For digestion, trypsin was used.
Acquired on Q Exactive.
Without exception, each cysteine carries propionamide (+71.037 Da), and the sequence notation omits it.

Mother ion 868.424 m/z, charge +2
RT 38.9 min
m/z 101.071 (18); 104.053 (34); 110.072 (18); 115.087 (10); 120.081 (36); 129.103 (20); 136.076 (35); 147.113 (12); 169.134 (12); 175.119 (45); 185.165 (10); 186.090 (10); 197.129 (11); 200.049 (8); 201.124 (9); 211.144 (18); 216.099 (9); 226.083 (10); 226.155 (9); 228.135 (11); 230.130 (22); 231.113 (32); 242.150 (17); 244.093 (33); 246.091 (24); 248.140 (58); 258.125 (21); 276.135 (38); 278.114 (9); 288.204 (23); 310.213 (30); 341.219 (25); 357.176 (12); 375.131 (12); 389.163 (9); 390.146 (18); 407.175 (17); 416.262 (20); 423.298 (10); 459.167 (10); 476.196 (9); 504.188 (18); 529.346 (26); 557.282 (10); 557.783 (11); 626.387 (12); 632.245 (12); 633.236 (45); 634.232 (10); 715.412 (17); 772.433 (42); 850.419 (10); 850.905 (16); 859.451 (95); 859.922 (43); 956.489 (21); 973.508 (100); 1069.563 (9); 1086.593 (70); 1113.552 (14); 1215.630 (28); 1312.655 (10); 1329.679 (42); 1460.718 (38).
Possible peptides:
* QFMNELNSGGELQIR (confidence 0.99)
Bonds covered: 11 of 14 | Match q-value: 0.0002
Fragment assignments:
175.119 → y(1)
288.204 → y(2)
416.262 → y(3)
529.346 → y(4)
715.412 → y(6)
772.433 → y(7)
973.508 → y(9)
1086.593 → y(10)
1215.630 → y(11)
1329.679 → y(12)
1460.718 → y(13)
276.135 → b(2)
407.175 → b(3)
956.489 → y(9)-NH3
1069.563 → y(10)-NH3
1312.655 → y(12)-NH3
258.125 → b(2)-H2O
389.163 → b(3)-H2O
390.146 → b(3)-NH3
504.188 → b(4)-NH3
632.245 → b(5)-H2O
633.236 → b(5)-NH3
101.071 → a(1)
248.140 → a(2)
216.099 → internal NE-CO
226.083 → internal NE-H2O
228.135 → internal LN
242.150 → internal LQ
244.093 → internal NE
246.091 → internal MN
357.176 → internal NEL
104.053 → imm. M
120.081 → imm. F